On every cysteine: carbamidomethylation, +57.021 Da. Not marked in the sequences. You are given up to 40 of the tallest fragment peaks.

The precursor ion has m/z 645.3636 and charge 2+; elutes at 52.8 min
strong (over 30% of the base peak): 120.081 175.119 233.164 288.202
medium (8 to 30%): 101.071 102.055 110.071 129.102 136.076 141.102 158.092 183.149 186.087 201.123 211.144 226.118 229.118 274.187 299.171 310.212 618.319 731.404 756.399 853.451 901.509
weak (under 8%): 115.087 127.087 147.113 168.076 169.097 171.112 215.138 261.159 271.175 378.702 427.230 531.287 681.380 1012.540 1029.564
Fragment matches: {"y1": 175.119, "y2": 288.202, "y5": 618.319, "y6": 731.404, "y8": 901.509, "y9": 1029.564, "b2": 261.159, "y1-NH3": 158.092, "y2-NH3": 271.175, "y9-NH3": 1012.540, "a2": 233.164, "internal-GL": 171.112, "internal-QG": 186.087, "internal-DI-CO": 201.123, "internal-LT": 215.138, "internal-DI": 229.118, "internal-LQG": 299.171, "Q immonium": 101.071, "F immonium": 120.081}
Ranking:
  FLQGLLTNDIR 0.99
Formula: C58H96N16O17
Share of listed intensity explained: 64%
Bonds covered: 6 of 10
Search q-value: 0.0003

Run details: Cleaved with trypsin. Fragment ions were generated by HCD.